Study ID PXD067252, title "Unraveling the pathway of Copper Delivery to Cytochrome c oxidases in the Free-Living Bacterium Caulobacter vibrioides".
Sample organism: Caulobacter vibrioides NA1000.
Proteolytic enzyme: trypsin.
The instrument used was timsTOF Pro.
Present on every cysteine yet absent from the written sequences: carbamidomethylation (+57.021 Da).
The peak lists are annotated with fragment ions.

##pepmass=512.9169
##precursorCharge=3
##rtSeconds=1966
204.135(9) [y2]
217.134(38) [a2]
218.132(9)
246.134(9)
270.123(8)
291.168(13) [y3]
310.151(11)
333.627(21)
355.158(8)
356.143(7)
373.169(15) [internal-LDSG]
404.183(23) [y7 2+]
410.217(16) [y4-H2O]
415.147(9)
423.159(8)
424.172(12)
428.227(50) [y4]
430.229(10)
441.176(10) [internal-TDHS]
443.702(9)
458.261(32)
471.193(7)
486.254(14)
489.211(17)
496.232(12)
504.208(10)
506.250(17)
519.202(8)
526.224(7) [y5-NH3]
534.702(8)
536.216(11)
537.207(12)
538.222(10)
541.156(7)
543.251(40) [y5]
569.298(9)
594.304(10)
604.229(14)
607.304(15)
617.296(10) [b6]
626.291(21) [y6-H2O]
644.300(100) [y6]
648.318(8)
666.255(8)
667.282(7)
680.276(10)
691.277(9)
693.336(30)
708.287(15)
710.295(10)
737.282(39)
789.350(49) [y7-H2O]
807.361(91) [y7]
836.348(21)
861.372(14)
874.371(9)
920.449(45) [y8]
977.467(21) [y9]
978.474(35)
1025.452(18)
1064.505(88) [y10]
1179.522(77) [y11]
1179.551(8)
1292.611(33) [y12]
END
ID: MLLDSGLYTDHSGK, very high, 99%
Monoisotopic mass: 1535.7290 Da; Share of listed intensity explained: 57%; Cleavages seen: 11 of 13; Protein: TIGR02594 family protein (CCNA_03348, A0A0H3CBC8); Species: Caulobacter vibrioides; Neutral mass: 1535.729 Da; Order taken from the database: M1-L2, G13-K14